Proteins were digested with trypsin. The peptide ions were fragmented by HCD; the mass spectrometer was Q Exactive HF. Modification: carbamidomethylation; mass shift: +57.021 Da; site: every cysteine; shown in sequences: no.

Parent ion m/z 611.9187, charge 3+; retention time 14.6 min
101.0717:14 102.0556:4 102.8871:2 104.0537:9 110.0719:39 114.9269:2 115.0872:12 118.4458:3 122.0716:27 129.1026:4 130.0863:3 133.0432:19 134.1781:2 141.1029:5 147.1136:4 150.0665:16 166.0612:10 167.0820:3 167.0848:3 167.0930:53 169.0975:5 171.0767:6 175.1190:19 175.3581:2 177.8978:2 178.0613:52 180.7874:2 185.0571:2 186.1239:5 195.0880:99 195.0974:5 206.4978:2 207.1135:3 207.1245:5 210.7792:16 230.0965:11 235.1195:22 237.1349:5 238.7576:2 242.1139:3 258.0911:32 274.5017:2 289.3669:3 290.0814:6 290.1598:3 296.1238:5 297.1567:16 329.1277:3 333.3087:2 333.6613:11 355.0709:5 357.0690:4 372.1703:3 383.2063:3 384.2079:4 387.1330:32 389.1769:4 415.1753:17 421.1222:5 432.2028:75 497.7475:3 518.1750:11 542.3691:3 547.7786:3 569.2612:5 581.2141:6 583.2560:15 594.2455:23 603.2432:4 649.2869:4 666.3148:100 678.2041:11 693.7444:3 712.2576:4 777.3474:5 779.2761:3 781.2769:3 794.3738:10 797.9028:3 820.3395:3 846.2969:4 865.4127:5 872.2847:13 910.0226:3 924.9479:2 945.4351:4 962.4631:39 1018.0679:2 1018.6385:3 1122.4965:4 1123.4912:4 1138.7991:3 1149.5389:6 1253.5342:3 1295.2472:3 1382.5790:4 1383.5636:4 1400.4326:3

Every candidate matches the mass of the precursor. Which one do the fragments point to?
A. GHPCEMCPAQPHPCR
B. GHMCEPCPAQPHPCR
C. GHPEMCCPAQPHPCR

A fits best.

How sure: 0.99
Marked peaks: y5 666.31; b2 195.09; y3 432.20; a2 167.09; y8 962.46; immonium H 110.07; int PCE 387.13; int PC 258.09; int HP 235.12; y1 175.12; immonium C(cam) 133.04; y3-17 415.18; int PAQ 297.16; immonium Q 101.07; b7 872.28; int PCEM 518.18; y5(2+) 333.66; int PCEMC 678.20; int PC-28 230.10; y6 794.37; immonium M 104.05; b5 581.21; int CE 290.08; y6-17 777.35; int PA-28 141.10; int CEM 421.12; y4 569.26; int PA 169.10; int HP-28 207.12; y7 865.41; y9 iso1 1123.49; y9 1122.50; b6 712.26; immonium E 102.06; y6-17(2+) 389.18; y5-17 649.29; y8-17 945.44; y11 1382.58; y10 1253.53; y13(2+) 820.34; int CPA 329.13